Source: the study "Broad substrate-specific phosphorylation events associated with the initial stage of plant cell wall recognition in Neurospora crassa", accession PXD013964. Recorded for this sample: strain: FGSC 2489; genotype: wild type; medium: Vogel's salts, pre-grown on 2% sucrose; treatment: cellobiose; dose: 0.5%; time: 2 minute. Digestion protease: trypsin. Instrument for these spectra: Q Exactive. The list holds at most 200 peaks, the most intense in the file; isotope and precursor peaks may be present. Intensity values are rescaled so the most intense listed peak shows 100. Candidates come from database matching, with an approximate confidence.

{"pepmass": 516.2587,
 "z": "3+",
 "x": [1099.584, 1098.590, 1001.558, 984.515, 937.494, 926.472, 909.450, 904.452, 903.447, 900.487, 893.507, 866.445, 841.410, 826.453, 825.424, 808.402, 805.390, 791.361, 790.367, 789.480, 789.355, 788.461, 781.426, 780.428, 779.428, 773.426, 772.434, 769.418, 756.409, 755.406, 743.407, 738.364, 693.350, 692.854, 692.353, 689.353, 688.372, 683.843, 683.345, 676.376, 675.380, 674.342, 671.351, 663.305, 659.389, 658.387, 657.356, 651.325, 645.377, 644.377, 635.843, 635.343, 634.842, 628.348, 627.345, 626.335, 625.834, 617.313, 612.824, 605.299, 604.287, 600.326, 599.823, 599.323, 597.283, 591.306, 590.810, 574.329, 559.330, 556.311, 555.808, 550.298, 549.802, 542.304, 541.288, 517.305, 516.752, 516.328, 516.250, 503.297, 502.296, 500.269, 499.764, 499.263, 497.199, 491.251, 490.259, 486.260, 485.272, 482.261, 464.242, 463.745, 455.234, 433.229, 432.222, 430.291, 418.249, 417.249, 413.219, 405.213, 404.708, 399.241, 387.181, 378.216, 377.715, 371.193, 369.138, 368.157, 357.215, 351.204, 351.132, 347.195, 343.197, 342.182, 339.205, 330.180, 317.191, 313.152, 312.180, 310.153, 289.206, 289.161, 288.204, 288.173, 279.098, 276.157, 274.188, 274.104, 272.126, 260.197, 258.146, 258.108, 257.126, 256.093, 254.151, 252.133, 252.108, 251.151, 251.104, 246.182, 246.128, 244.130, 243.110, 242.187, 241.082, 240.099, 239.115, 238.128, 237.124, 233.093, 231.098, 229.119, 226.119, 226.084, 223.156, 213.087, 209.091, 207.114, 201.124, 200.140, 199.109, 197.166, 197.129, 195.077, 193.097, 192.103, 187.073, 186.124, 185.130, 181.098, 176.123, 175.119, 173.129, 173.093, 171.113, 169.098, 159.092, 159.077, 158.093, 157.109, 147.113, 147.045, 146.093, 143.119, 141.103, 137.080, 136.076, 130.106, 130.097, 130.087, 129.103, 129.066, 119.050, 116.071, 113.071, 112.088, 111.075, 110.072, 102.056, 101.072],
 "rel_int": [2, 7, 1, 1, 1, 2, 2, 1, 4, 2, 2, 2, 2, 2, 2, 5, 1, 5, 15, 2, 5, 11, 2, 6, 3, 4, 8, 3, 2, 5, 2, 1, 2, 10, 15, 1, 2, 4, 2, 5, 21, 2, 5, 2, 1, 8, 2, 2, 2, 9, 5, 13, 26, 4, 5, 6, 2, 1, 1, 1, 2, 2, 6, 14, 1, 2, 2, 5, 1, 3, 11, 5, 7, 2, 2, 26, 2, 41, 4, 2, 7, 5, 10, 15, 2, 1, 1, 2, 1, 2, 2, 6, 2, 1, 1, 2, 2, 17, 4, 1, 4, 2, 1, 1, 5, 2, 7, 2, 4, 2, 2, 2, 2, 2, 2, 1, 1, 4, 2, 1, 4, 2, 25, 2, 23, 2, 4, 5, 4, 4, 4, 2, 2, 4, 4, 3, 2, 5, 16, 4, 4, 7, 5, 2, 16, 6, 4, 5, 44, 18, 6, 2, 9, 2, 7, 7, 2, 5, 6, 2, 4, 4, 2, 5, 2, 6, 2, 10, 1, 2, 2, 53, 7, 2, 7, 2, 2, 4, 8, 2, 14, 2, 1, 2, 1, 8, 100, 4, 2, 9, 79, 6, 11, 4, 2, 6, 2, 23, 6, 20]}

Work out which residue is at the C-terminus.
Arginine [R].

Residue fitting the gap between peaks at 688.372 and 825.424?
The gap equals 137.052 and corresponds to histidine (H), which has a residue mass of 137.059.

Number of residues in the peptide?
Length: 13 residues.

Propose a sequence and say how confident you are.
1. YDASIATHEEVRR (0.99)

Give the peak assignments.
E immonium = 102.056, H immonium = 110.072, H immonium 13C = 111.075, R-NH3 immonium = 112.088, Y immonium = 136.076, Y immonium 13C = 137.080, y1-H2O = 157.109, y1-NH3 = 158.093, y1 = 175.119, y1 13C = 176.123, a2 = 251.104, a2 13C = 252.108, internal DAS-H2O = 256.093, internal DAS = 274.104, b2 = 279.098, internal ATH = 310.153, internal ASIA = 343.197, internal THE = 368.157, y6-NH3++ = 404.708, y6-NH3++ 13C = 405.213, y6++ = 413.219, y3 = 430.291, y7-NH3++ = 455.234, y7++ = 463.745, y7++ 13C = 464.242, y8-H2O++ = 490.259, internal THEE = 497.199, y8++ = 499.263, y8++ 13C = 499.764, y8++ 13C2 = 500.269, y4-NH3 = 542.304, y9++ = 555.808, y9++ 13C = 556.311, y4 = 559.330, y10-NH3++ = 590.810, y10-NH3++ 13C = 591.306, y10++ = 599.323, y10++ 13C = 599.823, y10++ 13C2 = 600.326, y11-H2O++ = 625.834, y11-NH3++ = 626.335, y11++ = 634.842, y11++ 13C = 635.343, y11++ 13C2 = 635.843, y5-NH3 = 671.351, y12-H2O++ = 683.345, y12-NH3++ = 683.843, y5 = 688.372, y12++ = 692.353, y12++ 13C = 692.854, y12++ 13C2 = 693.350, y6-NH3 = 808.402, y6 = 825.424, y7-NH3 = 909.450, y7 = 926.472

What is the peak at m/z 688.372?
m/z 688.372 is labelled y5, which refers to the last 5 residues (EEVRR), charge 1+.

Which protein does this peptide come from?
Small ribosomal subunit protein bS6m (mrp17, Q7SB95), residues 67 to 79.

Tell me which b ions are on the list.
b2.